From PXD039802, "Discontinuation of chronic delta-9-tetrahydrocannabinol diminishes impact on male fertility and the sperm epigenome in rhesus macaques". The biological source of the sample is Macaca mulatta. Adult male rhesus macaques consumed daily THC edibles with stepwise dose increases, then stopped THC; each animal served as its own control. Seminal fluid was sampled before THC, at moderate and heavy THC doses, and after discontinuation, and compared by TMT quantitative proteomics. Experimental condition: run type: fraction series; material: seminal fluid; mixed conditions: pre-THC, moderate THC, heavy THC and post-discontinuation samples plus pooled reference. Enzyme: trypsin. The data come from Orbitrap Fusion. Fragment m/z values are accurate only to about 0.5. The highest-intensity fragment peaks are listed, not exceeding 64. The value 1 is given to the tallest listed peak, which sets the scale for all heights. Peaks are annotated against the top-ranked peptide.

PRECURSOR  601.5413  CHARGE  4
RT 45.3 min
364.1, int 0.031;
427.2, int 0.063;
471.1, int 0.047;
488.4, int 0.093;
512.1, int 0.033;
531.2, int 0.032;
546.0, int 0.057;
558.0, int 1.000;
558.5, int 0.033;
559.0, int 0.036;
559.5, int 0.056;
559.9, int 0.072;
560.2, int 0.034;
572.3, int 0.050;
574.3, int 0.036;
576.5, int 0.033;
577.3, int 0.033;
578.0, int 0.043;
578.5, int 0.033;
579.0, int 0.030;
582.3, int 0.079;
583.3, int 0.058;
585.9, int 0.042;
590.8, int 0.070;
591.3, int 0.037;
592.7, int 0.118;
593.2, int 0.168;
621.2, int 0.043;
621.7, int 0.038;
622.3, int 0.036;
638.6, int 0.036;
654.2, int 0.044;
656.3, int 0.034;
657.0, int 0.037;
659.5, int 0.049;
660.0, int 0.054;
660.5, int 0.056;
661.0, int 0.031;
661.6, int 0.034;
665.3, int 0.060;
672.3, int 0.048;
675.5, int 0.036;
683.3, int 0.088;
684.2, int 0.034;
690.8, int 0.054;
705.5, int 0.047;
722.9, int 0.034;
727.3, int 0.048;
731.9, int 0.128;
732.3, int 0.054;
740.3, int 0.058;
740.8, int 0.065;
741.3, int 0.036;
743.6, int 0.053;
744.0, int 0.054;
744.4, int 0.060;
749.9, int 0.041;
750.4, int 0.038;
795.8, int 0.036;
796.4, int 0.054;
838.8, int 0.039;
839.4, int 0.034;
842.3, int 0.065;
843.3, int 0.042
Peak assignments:
427.2 → y3
656.3 → y5
727.3 → y6
842.3 → y7
683.3 → b4
796.4 → b5
731.9 → b10++
488.4 → b10+++ or y12-NH3+++
684.2 → b4 13C
843.3 → y7 13C
Assignment: [TMTpro]-GSFSIQHTYHVDANDHDR
P(correct): 99%
Calculated mass: 2402.1324 Da
Precursor mass error: +1.5 ppm
Explained intensity: 15%
Cleavages seen: 7 of 17
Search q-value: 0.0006